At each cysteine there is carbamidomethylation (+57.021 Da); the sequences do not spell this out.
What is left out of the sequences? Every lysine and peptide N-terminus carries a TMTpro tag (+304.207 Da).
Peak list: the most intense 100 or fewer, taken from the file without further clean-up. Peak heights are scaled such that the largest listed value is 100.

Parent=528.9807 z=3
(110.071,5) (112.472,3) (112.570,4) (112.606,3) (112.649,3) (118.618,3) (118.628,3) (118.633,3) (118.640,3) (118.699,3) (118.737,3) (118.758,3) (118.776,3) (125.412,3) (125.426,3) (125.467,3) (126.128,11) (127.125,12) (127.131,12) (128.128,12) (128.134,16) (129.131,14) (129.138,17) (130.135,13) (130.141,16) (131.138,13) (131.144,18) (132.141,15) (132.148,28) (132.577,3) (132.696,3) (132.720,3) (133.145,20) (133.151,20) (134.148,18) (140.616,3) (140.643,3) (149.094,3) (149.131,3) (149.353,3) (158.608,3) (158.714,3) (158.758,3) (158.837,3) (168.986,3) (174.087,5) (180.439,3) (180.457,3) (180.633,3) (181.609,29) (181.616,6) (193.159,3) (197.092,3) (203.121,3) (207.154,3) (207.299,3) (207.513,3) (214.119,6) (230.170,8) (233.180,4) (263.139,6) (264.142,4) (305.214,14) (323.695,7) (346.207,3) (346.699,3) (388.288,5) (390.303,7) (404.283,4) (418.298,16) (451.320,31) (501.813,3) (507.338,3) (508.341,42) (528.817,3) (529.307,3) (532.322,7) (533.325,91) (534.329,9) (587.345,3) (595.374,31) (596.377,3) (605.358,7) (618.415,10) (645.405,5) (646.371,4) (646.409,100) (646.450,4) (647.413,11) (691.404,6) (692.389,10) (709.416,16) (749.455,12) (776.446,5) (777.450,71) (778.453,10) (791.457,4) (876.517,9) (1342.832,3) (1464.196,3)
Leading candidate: IDLMVNSGK (0.99)
Mods: only the fixed ones
Formula: C57[13C]14H123N13[15N]4O20S
Calculated monoisotopic mass: 1583.9202 Da
Error: +0.0 ppm
Share of listed intensity explained: 76%
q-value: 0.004
Species: Homo sapiens
Precursor neutral mass: 1583.920 Da
Peak annotations: y1+ (451.320), y2+ (508.341), y3+ (595.374), y4+ (709.416), b1+ (418.298), b2+ (533.325), b3+ (646.409), b4+ (777.450), b5+ (876.517), y4-H2O+ (691.404), y4-NH3+ (692.389), y4-H2O++ (346.207), y4-NH3++ (346.699), y5-NH3+ (791.457), a1+ (390.303), a3+ (618.415), a4+ (749.455), int. VN (214.119), tag ion (305.214), tag reporter (126.128), tag reporter (127.125), tag reporter (127.131), tag reporter (128.128), tag reporter (128.134), tag reporter (129.131), tag reporter (129.138), tag reporter (130.135), tag reporter (130.141), tag reporter (131.138), tag reporter (131.144), tag reporter (132.141), tag reporter (132.148), tag reporter (133.145), tag reporter (133.151), tag reporter (134.148), b2+ iso1 (534.329), y3+ iso1 (596.377), b3+ iso1 (647.413), b4+ iso1 (778.453)

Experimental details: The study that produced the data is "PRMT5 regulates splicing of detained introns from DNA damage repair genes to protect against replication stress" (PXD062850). Origin (species): Homo sapiens. The enzyme used for digestion was trypsin. Fragmentation by HCD; spectra measured on Orbitrap Eclipse.